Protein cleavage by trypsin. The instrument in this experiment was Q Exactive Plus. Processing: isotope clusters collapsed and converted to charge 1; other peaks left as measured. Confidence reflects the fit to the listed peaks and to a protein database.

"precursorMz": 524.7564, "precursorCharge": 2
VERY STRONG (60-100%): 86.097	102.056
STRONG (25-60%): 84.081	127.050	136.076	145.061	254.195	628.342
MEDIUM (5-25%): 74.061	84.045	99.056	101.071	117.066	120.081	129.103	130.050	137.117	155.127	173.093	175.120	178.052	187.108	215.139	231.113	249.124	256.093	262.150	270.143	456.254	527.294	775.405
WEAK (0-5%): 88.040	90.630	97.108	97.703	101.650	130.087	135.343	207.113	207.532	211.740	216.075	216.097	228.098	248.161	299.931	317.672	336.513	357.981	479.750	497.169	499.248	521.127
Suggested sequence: GSEFTASDVK[+8.0142]
Certainty: 0.99
Modifications: a heavy SILAC label on K10; Elemental formula: C38[13C]6H69N9[15N]2O18; Intensity explained: 48%; Bond coverage: 7 of 9; Residues whose order the peaks leave open: G1-S2, S7-D8
Matched peaks: imm(T) 74.06, imm(E-H2O) 84.05, imm(D) 88.04, imm(E) 102.06, a2 117.07, imm(F) 120.08, b2-H2O 127.05, y1-H2O 137.12, b2 145.06, y1 155.13, y2 254.20, b3-H2O 256.09, y4 456.25, y5 527.29, y6 628.34, y7 775.41